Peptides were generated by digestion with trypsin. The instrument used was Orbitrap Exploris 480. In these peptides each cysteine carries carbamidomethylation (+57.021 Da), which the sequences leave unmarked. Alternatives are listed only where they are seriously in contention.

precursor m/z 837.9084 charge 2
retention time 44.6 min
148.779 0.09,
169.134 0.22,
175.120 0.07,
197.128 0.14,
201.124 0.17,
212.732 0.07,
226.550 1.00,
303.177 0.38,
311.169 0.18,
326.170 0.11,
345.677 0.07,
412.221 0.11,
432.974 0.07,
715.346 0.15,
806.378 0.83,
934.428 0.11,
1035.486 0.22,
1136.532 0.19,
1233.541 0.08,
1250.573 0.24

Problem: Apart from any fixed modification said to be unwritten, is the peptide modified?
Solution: The answer is no.

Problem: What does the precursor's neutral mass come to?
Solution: Neutral mass: 1673.802 Da; formula: (m/z − 1.00728) × 2.

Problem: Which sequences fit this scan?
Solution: DLPVNTTQPGAYDQR
Confidence in the match: 0.99

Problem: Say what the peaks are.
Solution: int PV-CO at 169.134 | y1 at 175.120 | int PV at 197.128 | a2 at 201.124 | y2 at 303.177 | int PVN at 311.169 | b3 at 326.170 | int PVNT at 412.221 | y13-NH3++ at 715.346 | y7 at 806.378 | y8 at 934.428 | y9 at 1035.486 | y10 at 1136.532 | y11-NH3 at 1233.541 | y11 at 1250.573

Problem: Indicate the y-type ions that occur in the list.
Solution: y1, y2, y7, y8, y9, y10 and y11.